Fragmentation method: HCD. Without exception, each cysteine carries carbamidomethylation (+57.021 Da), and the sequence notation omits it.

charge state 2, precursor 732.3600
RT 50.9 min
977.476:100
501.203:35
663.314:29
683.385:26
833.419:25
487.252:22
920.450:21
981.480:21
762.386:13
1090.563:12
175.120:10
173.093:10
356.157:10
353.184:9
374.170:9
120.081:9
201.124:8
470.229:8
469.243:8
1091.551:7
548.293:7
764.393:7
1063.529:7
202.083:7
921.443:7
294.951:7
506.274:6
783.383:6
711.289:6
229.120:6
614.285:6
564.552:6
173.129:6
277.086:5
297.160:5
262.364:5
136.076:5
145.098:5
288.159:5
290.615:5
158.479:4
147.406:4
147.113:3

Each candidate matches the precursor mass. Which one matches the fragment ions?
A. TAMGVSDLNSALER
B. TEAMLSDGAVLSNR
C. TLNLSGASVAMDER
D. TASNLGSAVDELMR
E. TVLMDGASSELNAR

D

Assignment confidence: confident, 99%
Fragment matches: 145.098 [a2], 173.093 [b2], 175.120 [y1], 202.083 [internal SN], 356.157 [b4-H2O], 374.170 [b4], 469.243 [b5-H2O], 470.229 [b5-NH3], 487.252 [b5], 548.293 [y4], 614.285 [b7-NH3], 663.314 [y5], 762.386 [y6], 833.419 [y7], 920.450 [y8], 977.476 [y9], 1090.563 [y10]